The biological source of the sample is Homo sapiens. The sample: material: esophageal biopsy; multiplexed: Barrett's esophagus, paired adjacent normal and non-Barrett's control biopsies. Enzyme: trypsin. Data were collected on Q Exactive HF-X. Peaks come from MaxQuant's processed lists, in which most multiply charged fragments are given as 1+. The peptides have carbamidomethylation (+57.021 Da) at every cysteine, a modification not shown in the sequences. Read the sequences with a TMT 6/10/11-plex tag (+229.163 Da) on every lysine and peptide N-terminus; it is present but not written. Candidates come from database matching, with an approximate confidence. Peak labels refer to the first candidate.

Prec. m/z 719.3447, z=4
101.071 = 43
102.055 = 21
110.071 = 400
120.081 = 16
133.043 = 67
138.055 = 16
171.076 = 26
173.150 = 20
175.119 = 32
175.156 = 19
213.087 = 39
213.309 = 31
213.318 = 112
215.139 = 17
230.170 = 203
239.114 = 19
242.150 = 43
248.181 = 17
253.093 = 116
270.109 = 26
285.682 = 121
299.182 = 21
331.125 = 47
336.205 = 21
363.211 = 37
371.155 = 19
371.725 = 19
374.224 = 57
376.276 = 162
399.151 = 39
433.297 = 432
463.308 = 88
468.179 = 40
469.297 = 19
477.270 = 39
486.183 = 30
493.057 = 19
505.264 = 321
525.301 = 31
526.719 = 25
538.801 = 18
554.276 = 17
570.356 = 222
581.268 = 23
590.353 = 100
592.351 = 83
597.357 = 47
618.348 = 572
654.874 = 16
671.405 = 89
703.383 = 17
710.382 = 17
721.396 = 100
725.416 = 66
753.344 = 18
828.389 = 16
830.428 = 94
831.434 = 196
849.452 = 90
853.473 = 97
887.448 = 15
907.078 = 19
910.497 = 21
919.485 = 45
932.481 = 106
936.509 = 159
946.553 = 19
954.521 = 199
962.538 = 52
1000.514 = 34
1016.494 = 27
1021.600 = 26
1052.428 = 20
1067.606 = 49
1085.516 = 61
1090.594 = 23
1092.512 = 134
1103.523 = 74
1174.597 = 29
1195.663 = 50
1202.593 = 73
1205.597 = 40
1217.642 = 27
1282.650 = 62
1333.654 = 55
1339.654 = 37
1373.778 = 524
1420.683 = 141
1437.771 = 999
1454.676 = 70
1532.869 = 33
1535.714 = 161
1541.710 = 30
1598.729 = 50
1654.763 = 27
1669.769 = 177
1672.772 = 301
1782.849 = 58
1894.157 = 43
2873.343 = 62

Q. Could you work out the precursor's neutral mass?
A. 2873.350 Da, which is the difference m/z − 1.00728 multiplied by 4.

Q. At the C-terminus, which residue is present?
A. K, lysine.

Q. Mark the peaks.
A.
m/z 376.276: y1
m/z 433.297: y2
m/z 570.356: y3
m/z 285.682: y3^2
m/z 671.405: y4
m/z 336.205: y4^2
m/z 831.434: y5
m/z 932.481: y6
m/z 1092.512: y7
m/z 1205.597: y8
m/z 1333.654: y10
m/z 1420.683: y11
m/z 1535.714: y12
m/z 1672.772: y13
m/z 374.224: b2
m/z 505.264: b3
m/z 618.348: b4
m/z 830.428: b6
m/z 887.448: b7
m/z 1016.494: b8
m/z 1103.523: b9
m/z 1202.593: b10
m/z 1339.654: b11
m/z 1454.676: b12
m/z 1541.710: b13
m/z 1598.729: b14
m/z 1669.769: b15
m/z 1782.849: b16
m/z 1654.763: y13-H2O
m/z 1085.516: b9-H2O
m/z 477.270: a3
m/z 590.353: a4
m/z 1174.597: a10
m/z 213.087: internal PN(+0.98)
m/z 239.114: internal TH
m/z 242.150: internal GAI
m/z 253.093: internal HD
m/z 270.109: internal PN(+0.98)G
m/z 331.125: internal DSGA
m/z 399.151: internal PN(+0.98)GE
m/z 486.183: internal PN(+0.98)GES
m/z 102.055: imm E
m/z 110.071: imm H
m/z 133.043: imm C(cam)
m/z 230.170: whole tag

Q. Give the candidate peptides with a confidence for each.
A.
  GSMIPN(+0.98)GESVHDSGAICTCTHGK (confidence 98%)